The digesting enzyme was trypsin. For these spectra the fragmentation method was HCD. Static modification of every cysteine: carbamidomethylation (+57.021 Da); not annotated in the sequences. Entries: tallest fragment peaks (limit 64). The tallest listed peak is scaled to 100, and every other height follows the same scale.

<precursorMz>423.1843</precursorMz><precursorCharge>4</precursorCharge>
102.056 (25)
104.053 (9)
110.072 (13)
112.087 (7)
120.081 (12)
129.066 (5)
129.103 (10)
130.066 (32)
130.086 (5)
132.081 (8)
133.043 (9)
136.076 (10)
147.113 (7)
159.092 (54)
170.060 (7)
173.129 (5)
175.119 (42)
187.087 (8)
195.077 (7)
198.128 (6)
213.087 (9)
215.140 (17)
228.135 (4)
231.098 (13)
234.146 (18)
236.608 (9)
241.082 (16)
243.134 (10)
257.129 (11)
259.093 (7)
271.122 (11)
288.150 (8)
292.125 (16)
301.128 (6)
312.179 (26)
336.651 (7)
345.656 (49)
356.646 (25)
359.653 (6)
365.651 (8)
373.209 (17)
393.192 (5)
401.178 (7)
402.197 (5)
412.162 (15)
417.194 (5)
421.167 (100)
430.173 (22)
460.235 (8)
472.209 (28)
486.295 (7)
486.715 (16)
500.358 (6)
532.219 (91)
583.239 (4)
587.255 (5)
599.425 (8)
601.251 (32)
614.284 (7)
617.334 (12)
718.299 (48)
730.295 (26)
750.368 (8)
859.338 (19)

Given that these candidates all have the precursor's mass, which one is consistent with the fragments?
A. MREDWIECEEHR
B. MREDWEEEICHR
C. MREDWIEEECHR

Result: C, MREDWIEEECHR. Matched b and y fragment ions: 12 for A, 10 for B and 16 for C.

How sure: very strong, 99%
Peak labels: 175.119 = y1; 312.179 = y2; 472.209 = y3; 236.608 = y3²⁺; 601.251 = y4; 301.128 = y4²⁺; 730.295 = y5; 365.651 = y5²⁺; 859.338 = y6; 430.173 = y6²⁺; 486.715 = y7²⁺; 288.150 = b2; 417.194 = b3; 532.219 = b4; 718.299 = b5; 359.653 = b5²⁺; 583.239 = y4-H2O; 292.125 = y4-H2O²⁺; 356.646 = y5-H2O²⁺; 421.167 = y6-H2O²⁺; 271.122 = b2-NH3; 215.140 = int(IE-CO); 231.098 = int(EE-CO); 241.082 = int(EE-H2O); 243.134 = int(IE); 259.093 = int(EE); 401.178 = int(RED); 587.255 = int(REDW); 102.056 = imm. E; 104.053 = imm. M; 110.072 = imm. H; 112.087 = imm. R-NH3; 133.043 = imm. C(cam); 159.092 = imm. W